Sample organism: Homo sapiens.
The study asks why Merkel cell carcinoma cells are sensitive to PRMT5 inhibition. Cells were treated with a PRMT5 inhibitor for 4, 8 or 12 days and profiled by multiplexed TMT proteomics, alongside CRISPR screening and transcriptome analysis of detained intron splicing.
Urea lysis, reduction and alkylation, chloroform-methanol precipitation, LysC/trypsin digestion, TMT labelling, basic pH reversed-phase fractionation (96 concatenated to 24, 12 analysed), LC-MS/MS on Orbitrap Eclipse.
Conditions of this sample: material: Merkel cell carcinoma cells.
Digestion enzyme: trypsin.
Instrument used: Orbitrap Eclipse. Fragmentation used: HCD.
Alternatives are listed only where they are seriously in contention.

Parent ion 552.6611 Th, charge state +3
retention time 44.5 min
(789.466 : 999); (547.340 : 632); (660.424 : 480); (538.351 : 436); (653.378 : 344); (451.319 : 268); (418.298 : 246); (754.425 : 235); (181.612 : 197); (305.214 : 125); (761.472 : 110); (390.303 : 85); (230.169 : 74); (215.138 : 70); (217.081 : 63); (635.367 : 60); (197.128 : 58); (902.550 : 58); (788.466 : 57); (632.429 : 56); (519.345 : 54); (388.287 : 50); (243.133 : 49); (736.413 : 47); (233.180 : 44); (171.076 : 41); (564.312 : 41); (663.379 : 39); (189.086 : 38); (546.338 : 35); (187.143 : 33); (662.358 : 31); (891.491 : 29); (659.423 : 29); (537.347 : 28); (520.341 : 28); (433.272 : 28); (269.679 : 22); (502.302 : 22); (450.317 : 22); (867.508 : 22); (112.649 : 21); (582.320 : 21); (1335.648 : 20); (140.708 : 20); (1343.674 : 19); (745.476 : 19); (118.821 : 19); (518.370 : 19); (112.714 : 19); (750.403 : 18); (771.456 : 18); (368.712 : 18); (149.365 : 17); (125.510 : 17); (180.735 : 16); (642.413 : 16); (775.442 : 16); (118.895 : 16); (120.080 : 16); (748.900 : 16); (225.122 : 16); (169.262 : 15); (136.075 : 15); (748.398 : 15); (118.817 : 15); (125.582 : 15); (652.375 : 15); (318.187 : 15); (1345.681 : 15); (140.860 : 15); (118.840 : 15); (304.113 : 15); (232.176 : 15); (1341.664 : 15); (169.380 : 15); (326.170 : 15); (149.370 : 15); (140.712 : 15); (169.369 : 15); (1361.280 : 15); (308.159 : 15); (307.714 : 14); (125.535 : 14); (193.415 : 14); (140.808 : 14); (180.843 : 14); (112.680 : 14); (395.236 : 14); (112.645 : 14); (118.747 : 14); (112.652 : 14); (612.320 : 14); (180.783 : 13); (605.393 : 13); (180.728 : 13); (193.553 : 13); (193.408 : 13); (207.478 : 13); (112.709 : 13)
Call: [+304.2071]-LELEITDSK[+304.2071]
Conf.: 99%
Theoretical neutral mass: 1654.9638 Da | Explained intensity: 75% | Bond coverage: 8 of 8 | Source protein: General vesicular transport factor p115 (USO1, O60763) | Protein positions: 895-903 | Taxon: Homo sapiens | Neutral mass: 1654.961 Da | Stretches of unproven order: none
Labelled peaks: 789.466 -> b4+; 547.340 -> b2+; 660.424 -> b3+; 538.351 -> y2+; 653.378 -> y3+; 451.319 -> y1+; 418.298 -> b1+; 754.425 -> y4+; 305.214 -> cleaved tag; 761.472 -> a4+; 390.303 -> a1+; 215.138 -> int. IT; 217.081 -> int. TD; 635.367 -> y3-H2O+; 197.128 -> int. IT-H2O; 902.550 -> b5+; 632.429 -> a3+; 519.345 -> a2+; 243.133 -> int. EL; 736.413 -> y4-H2O+; 189.086 -> int. TD-CO; 187.143 -> int. IT-CO; 520.341 -> y2-H2O+; 269.679 -> y2++; 867.508 -> y5+; 771.456 -> b4-H2O+; 368.712 -> y4-H2O++; 642.413 -> b3-H2O+; 225.122 -> int. EL-H2O; 318.187 -> y3-H2O++; 304.113 -> int. TDS